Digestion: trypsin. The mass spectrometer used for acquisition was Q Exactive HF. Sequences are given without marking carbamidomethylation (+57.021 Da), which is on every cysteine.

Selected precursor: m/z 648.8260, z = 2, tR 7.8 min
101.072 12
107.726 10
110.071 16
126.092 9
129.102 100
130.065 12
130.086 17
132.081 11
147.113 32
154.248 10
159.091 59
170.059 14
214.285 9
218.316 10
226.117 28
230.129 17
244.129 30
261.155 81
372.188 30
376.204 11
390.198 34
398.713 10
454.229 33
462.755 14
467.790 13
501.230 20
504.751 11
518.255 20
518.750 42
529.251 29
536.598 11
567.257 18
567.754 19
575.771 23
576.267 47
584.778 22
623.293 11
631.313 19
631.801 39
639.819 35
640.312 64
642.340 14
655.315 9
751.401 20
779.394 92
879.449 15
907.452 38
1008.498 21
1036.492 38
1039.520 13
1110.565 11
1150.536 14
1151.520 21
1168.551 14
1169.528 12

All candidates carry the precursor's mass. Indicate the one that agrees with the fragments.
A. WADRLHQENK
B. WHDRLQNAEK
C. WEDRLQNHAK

Candidate A. b and y ion matches: 17 for A, 4 for B and 4 for C.

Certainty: very strong, 99%
Fragment annotation:
101.072: immonium Q
110.071: immonium H
129.102: y_1-18
130.086: y_1-17
147.113: y_1
159.091: immonium W
230.129: a_2
244.129: y_2-17
261.155: y_2
372.188: y_3-18
390.198: y_3
454.229: b_7^2
462.755: y_7^2
501.230: y_4-17
518.255: y_4
518.750: b_8^2
529.251: b_4
567.257: b_9-17^2
567.754: b_9-17^2+i
575.771: b_9^2
639.819: precursor-18^2
640.312: precursor-17^2
642.340: b_5
655.315: y_5
751.401: a_6
779.394: b_6
907.452: b_7
1008.498: a_8
1036.492: b_8
1039.520: y_8
1110.565: y_9
1150.536: b_9